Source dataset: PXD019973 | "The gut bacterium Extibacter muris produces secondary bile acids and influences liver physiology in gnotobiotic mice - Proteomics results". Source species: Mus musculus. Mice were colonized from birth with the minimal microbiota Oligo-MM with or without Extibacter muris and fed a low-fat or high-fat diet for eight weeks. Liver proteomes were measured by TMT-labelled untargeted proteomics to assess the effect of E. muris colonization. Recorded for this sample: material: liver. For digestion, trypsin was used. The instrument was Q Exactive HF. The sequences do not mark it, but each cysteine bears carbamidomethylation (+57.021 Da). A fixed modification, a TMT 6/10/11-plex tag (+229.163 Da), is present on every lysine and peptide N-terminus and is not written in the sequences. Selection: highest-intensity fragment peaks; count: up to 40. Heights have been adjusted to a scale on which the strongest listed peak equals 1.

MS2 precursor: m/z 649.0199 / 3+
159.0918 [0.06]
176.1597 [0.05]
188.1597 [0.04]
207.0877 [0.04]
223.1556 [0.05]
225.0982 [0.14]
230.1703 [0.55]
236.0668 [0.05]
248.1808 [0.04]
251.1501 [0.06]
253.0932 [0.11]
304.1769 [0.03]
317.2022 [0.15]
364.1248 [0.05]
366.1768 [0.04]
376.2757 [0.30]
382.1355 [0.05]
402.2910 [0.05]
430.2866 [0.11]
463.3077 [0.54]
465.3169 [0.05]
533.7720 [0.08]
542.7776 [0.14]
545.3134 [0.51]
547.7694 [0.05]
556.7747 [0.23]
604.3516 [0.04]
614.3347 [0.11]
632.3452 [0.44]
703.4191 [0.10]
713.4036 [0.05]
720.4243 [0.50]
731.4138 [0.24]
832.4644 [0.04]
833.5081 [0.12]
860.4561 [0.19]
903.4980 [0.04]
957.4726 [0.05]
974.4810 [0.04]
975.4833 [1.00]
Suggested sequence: SIDSVEDHLAWSK, 99%
Error: +1.0 ppm
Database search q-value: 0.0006
Source protein: Peroxiredoxin-6 (Prdx6, O08709)
Organism: Mus musculus
Observed mass: 1944.038 Da
Cleavage: one end was not made by the enzyme
Residues the ladder does not order: A10-W11
Identified fragments:
  159.0918 imm. W
  223.1556 HL-CO internal
  225.0982 DH-CO internal
  230.1703 whole tag
  251.1501 HL internal
  253.0932 DH internal
  317.2022 b1
  364.1248 EDH-H2O internal
  366.1768 DHL internal
  376.2757 y1
  382.1355 EDH internal
  402.2910 a2
  430.2866 b2
  463.3077 y2
  545.3134 b3
  547.7694 b8-H2O++
  556.7747 b8++
  604.3516 a4
  614.3347 b4-H2O
  632.3452 b4
  703.4191 a5
  713.4036 b5-H2O
  720.4243 y4
  731.4138 b5
  832.4644 a6
  833.5081 y5
  860.4561 b6
  957.4726 b7-H2O
  975.4833 b7